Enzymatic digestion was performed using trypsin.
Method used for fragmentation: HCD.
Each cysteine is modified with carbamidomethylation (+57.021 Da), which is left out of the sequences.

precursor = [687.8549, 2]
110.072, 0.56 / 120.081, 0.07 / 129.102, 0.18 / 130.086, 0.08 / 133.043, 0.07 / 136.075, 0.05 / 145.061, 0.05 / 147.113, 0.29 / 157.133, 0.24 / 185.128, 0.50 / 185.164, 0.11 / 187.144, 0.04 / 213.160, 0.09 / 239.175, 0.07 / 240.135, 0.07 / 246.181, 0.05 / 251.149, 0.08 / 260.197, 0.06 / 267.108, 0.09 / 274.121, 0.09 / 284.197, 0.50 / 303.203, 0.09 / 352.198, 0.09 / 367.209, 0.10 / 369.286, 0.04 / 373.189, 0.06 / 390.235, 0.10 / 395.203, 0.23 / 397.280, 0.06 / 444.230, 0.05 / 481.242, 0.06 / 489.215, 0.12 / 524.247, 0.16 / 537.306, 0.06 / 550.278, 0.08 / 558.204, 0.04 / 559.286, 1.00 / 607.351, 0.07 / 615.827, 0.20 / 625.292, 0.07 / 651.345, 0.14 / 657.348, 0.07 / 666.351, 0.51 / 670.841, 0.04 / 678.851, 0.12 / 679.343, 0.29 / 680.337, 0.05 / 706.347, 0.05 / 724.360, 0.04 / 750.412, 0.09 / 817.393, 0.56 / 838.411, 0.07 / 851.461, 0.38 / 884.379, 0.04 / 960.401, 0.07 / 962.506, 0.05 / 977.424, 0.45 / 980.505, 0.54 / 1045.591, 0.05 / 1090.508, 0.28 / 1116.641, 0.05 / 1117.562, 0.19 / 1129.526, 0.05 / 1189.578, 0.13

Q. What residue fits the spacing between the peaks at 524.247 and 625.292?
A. The gap is 101.045, which matches threonine (T), residue mass 101.048.

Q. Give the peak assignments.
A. 147.113 -> y1 +K | 246.181 -> y2 +V | 303.203 -> y3 +G | 390.235 -> y4 +S | 537.306 -> y5 +F | 651.345 -> y6 +N | 750.412 -> y7 +V | 851.461 -> y8 +T | 980.505 -> y9 +E | 1117.562 -> y10 +H | 559.286 -> y10 2+ | 615.827 -> y11 2+ +L | 145.061 -> b1 +(+43.01)-T | 395.203 -> b3 +LH | 524.247 -> b4 +E | 625.292 -> b5 +T | 724.360 -> b6 +V | 838.411 -> b7 +N | 1129.526 -> b10 +FSG | 129.102 -> y1-H2O | 130.086 -> y1-NH3 | 550.278 -> y10-H2O 2+ | 240.135 -> b2-H2O | 706.347 -> b6-H2O | 367.209 -> a3 | 678.851 -> parent-H2O 2+ | 679.343 -> parent-NH3 2+ | 251.149 -> int. LH | 267.108 -> int. HE | 481.242 -> int. LHET | 110.072 -> imm H | 120.081 -> imm F

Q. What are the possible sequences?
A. (+43.01)-TLHETVNFSGVK
Probability correct: 99%